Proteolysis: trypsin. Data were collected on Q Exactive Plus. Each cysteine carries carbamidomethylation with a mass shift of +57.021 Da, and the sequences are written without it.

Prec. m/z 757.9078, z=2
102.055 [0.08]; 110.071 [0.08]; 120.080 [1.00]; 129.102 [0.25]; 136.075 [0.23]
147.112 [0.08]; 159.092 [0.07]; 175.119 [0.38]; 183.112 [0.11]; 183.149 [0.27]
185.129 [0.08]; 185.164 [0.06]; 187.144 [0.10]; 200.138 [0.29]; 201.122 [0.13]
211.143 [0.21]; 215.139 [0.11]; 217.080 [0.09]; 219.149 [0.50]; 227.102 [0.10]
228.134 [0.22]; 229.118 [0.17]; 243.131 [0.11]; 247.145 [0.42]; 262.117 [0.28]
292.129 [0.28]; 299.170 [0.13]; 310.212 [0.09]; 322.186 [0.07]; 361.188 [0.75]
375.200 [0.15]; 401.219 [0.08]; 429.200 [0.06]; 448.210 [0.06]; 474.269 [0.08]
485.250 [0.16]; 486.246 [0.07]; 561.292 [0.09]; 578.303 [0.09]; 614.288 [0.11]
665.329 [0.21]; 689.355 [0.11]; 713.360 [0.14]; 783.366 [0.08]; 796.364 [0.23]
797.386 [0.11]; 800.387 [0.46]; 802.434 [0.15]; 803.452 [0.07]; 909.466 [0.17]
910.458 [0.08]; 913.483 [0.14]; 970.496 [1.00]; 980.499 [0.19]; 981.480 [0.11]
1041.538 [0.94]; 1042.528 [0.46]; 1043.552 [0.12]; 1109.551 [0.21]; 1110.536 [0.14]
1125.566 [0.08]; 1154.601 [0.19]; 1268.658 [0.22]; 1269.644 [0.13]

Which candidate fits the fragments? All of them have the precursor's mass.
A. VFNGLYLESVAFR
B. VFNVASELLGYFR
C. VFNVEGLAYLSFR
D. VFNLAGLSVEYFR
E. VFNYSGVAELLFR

VFNLAGLSVEYFR (D). b and y ions matched to peaks: 6 for A, 7 for B, 6 for C, 15 for D and 6 for E.

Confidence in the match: 99%
Matched peaks:
| m/z | ion |
|---|---|
| 102.055 | imm(E) |
| 120.080 | imm(F) |
| 136.075 | imm(Y) |
| 175.119 | y1 |
| 183.112 | internal-LS-H2O |
| 185.129 | internal-LA |
| 200.138 | internal-NL-CO |
| 201.122 | internal-LS |
| 219.149 | a2 |
| 228.134 | internal-NL |
| 229.118 | internal-VE |
| 247.145 | b2 |
| 262.117 | internal-FN |
| 299.170 | internal-NLA |
| 322.186 | y2 |
| 361.188 | b3 |
| 375.200 | internal-FNL |
| 474.269 | b4 |
| 485.250 | y3 |
| 614.288 | y4 |
| 713.360 | y5 |
| 783.366 | y6-NH3 |
| 800.387 | y6 |
| 802.434 | b8 |
| 913.483 | y7 |
| 970.496 | y8 |
| 1041.538 | y9 |
| 1154.601 | y10 |
| 1268.658 | y11 |